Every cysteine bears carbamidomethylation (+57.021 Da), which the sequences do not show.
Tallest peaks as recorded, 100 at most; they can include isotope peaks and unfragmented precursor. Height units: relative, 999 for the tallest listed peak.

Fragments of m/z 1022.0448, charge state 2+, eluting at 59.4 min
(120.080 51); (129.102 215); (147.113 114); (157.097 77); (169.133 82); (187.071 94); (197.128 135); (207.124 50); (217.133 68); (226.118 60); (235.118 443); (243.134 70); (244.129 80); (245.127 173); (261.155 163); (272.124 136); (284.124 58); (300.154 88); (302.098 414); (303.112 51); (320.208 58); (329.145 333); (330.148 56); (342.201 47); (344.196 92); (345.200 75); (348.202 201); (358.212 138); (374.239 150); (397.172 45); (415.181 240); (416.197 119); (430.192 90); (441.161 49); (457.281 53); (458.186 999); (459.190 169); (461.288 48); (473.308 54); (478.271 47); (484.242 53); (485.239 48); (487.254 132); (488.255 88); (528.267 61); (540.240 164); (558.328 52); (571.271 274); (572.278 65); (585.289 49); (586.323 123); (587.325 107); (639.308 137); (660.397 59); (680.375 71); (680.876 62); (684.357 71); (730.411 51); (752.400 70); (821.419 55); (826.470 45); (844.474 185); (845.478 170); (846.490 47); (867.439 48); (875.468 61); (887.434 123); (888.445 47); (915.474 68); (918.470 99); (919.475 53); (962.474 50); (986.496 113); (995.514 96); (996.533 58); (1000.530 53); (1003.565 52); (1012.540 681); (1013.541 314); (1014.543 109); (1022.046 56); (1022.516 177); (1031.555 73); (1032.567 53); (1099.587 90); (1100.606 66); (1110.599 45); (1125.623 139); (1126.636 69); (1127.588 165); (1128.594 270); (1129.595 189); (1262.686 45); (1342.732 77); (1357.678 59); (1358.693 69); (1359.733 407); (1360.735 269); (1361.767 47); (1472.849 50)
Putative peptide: (+43.01)-LDGEIIPHIPANQEVLNK
Confidence: 99%
Mods: carbamylation on the N-terminus
Molecular formula: C90H147N25O29
Calculated monoisotopic mass: 2042.0797 Da
Precursor mass error: -2.3 ppm
Bond coverage: 15 of 17
Protein: Adenylosuccinate synthetase isozyme 2 (ADSS2, P30520)
Protein positions: 380-397
Order taken from the database: A11-N12, Q13-E14
Annotated peaks: 458.186 [b4], 1012.540 [y9], 235.118 [PH internal], 302.098 [DGE internal], 1359.733 [y12], 329.145 [b3], 1013.541 [y9 iso1], 571.271 [b5], 1128.594 [b10], 1360.735 [y12 iso1], 415.181 [DGEI internal], 129.102 [a1], 348.202 [IPH internal], 1129.595 [b10 iso1], 459.190 [b4 iso1], 540.240 [PANQE internal], 261.155 [y2], 374.239 [y3], 1125.623 [y10], 639.308 [PANQEV internal], 272.124 [b2], 147.113 [y1], 1014.543 [y9 iso2], 918.470 [b8], 995.514 [y9-NH3], 187.071 [GE internal], 430.192 [a4], 300.154 [GEI internal], 244.129 [a2], 157.097 [b1], 1031.555 [b9], 684.357 [b6], 680.375 [y12^2], 243.134 [EI internal], 1126.636 [y10 iso1], 1100.606 [a10], 572.278 [b5 iso1], 680.876 [y12^2 iso1], 330.148 [b3 iso1], 1022.046 [precursor^2], 473.308 [y4], 919.475 [b8 iso1], 1032.567 [b9 iso1], 730.411 [y6], 207.124 [PH-CO internal], 461.288 [IIPH internal], 342.201 [EVL internal], 1110.599 [b10-H2O], 1262.686 [y11]

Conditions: Derived from Homo sapiens. Experimental condition: clinical group: histologically normal; time: adult; material: monocytes; extract: basic reversed-phase peptide fractionation; method: basic reversed-phase fractionation, LTQ Orbitrap Elite; fraction: 13. Proteins were proteolysed with trypsin. Dissociation method: HCD.